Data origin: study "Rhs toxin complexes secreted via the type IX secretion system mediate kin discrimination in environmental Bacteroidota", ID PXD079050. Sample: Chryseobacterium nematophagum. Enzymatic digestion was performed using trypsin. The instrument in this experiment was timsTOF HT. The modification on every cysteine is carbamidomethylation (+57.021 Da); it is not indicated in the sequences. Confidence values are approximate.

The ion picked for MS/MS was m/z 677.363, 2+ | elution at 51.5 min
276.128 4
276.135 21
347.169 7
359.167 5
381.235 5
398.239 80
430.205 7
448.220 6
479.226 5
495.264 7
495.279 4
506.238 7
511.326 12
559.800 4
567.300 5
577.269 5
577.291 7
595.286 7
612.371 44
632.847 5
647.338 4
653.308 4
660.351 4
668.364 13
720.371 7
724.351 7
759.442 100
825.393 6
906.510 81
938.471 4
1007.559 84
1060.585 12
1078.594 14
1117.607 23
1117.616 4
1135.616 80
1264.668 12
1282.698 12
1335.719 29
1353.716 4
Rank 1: AFGATFFTIPGPK - very high, 99%
Modified residues: none
Chemical formula: C67H96N14O16
Calculated monoisotopic mass: 1352.7129 Da
Intensity explained: 85%
Backbone bonds with an ion: 8 of 12
Measured neutral mass: 1352.711 Da
Order taken from the database: A1-F2, P10-K13
Ion assignments:
276.135  b3+
347.169  b4+
398.239  y4+
430.205  b5-H2O+
448.220  b5+
495.279  y9-H2O++
511.326  y5+
559.800  y11-NH3++
595.286  b6+
612.371  y6+
632.847  y12-H2O++
668.364  parent-H2O++
724.351  b7-H2O+
759.442  y7+
825.393  b8-H2O+
906.510  y8+
938.471  b9-H2O+
1007.559  y9+
1060.585  y10-H2O+
1078.594  y10+
1117.607  y11-H2O+
1135.616  y11+
1264.668  y12-H2O+
1353.716  parent+